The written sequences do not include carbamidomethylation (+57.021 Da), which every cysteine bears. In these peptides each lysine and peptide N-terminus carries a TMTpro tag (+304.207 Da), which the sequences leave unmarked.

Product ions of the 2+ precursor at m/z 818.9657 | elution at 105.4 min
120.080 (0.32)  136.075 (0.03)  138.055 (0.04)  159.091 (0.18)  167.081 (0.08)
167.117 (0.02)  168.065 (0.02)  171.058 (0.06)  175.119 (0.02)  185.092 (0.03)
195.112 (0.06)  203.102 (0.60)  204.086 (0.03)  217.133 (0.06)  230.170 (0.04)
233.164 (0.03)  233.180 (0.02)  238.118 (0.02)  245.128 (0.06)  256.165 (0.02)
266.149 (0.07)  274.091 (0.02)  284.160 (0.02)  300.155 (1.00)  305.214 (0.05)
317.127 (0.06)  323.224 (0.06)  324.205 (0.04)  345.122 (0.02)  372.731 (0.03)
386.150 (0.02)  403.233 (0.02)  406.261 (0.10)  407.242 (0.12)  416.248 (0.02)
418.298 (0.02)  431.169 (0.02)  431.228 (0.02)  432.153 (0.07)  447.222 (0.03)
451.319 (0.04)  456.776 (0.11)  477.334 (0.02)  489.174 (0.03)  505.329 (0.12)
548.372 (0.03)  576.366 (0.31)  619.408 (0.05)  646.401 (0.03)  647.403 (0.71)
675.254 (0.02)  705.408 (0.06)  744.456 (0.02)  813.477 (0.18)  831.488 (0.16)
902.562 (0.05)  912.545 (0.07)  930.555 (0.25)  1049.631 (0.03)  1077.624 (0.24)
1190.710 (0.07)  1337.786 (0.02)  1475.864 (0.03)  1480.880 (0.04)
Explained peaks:
120.080  imm. F
167.117  int. PP-CO
185.092  y2-H2O
195.112  int. PP
203.102  y2
217.133  int. FP-CO
245.128  int. FP
266.149  int. PSV-H2O
284.160  int. PSV
300.155  y3
305.214  tag ion
406.261  b1
431.228  int. PSVF
447.222  y4
477.334  a2
505.329  b2
548.372  a3
576.366  b3
619.408  a4
647.403  b4
744.456  b5
813.477  b6-H2O
831.488  b6
902.562  a7
912.545  b7-H2O
930.555  b7
1049.631  a8
1077.624  b8
1190.710  b9
1337.786  b10
Best match: TVAAPSVFIFPPS - confident, 99%
Elemental formula: C73[13C]7H122N14[15N]2O20; Calculated mass: 1635.9197 Da; Precursor mass error: -1.7 ppm; Explained intensity: 77%; Bond coverage: 11 of 12; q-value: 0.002; Cleavage: one end was not made by the enzyme; Order taken from the database: P12-S13

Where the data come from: The specimen is from Homo sapiens. The proteins underwent trypsin digestion. How were the spectra acquired? On Orbitrap Exploris 480, using HCD.